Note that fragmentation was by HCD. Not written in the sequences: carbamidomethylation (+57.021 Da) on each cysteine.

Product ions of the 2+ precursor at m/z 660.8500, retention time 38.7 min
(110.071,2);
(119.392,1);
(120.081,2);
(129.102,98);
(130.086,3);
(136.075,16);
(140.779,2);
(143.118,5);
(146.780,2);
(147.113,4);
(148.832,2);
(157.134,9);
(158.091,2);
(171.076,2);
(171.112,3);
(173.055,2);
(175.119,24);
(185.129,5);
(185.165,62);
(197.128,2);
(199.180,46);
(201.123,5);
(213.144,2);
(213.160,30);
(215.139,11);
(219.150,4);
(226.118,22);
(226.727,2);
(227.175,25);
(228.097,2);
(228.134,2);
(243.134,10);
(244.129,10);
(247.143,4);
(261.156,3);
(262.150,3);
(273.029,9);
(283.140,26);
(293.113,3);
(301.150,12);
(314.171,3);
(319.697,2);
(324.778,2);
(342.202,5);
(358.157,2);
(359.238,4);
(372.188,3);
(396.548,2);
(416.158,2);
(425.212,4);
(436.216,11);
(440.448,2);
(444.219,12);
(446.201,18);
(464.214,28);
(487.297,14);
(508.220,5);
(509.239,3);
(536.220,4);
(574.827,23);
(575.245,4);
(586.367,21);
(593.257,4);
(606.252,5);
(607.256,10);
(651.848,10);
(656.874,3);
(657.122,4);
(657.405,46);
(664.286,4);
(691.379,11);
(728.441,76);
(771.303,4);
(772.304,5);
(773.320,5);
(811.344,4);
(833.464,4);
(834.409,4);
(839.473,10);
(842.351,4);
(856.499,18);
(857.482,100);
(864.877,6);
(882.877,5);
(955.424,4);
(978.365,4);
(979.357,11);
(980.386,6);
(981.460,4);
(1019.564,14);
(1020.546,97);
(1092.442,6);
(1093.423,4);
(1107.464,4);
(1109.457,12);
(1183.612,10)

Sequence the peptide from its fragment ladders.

Since the precursor at m/z 660.8500 has charge 2+, its neutral mass is 1319.685 Da.

y series, C-terminal end first, starting from the mass of water plus a proton (19.018):
y1 175.119: +156.101 = R
y3 359.238: +184.119 = a gap that fits A + L/I (order open)
y4 487.297: +128.059 = Q
y5 586.367: +99.070 = V
y6 657.405: +71.038 = A
y7 728.441: +71.036 = A
y8 857.482: +129.041 = possibly E
y9 1020.546: +163.064 = Y
MH+ - last y ion: 300.15 = an open gap

For the b series, read from the N-terminus and start from a proton (1.007):
b2 173.055: +172.048 = a gap that fits D + G (order open)
b3 301.150: +128.095 = K
b4 464.214: +163.064 = Y
b5 593.257: +129.043 = possibly E
b6 664.286: +71.029 = A
b8 834.409: +170.123 = a gap that fits A + V, or G + L/I (order open)

So far the sequence reads [gap 172.048]KY[gap 129.043]AAVQ[gap 184.119]R, with masses in place of the unread parts.

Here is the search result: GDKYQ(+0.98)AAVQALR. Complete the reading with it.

172.048 Da is GD, whose residues add up to 172.048.
129.043 Da is Q(+0.98), whose residues add up to 129.043.
184.119 Da is AL, whose residues add up to 184.121.
Peptide mass: 1319.683 Da (calculated).

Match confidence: confident
Peak assignments: {"y1+": 175.119, "y3+": 359.238, "y4+": 487.297, "y5+": 586.367, "y6+": 657.405, "y7+": 728.441, "y8+": 857.482, "y9+": 1020.546, "y10++": 574.827, "b2+": 173.055, "b3+": 301.150, "b4+": 464.214, "b5+": 593.257, "b6+": 664.286, "b8+": 834.409, "y1-NH3+": 158.091, "b3-H2O+": 283.140, "b4-H2O+": 446.201, "b5-H2O+": 575.245, "a4+": 436.216, "prec-H2O++": 651.848, "internal AV-CO": 143.118, "internal AL-CO": 157.134, "internal AV": 171.112, "internal AL": 185.129, "internal VQ": 228.134, "internal DK": 244.129, "internal YQ(+0.98)": 293.113, "imm(Y)": 136.075}